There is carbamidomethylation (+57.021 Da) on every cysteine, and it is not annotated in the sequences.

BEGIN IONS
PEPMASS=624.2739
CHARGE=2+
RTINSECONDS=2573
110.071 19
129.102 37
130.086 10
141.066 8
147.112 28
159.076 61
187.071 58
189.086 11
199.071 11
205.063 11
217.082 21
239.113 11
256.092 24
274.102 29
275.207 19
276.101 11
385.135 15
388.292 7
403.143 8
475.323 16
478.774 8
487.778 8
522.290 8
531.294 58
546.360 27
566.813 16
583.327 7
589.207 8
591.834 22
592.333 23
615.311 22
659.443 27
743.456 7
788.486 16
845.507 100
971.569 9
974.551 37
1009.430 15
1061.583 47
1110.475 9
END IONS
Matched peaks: 110.071 immonium H, 1009.430 y7, 239.113 b2, 1110.475 y8
Candidate: HTWQLSCCR - 90%
Calculated monoisotopic mass: 1246.5335 Da; Explained intensity: 6%; Cleavages seen: 2 of 8; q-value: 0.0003; Source protein: RagB/SusD family nutrient uptake outer membrane protein (DWX27_06680, A0AAQ0LQL4); Precursor neutral mass: 1246.533 Da; Stretches of unproven order: W3-R9
Probable co-eluting peptide: DASEGEIASLKK (2+, m/z 624.33): 147.112 y1, 187.071 b2, 274.102 b3, 275.207 y2, 388.292 y3, 403.143 b4, 475.323 y4, 546.360 y5, 589.207 b6, 659.443 y6, 788.486 y7, 845.507 y8, 974.551 y9, 1061.583 y10

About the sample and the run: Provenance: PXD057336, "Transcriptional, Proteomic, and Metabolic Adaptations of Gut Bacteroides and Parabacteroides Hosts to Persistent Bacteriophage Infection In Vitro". Cleaved with trypsin. MS instrument: Orbitrap Exploris 480 | fragmentation: HCD.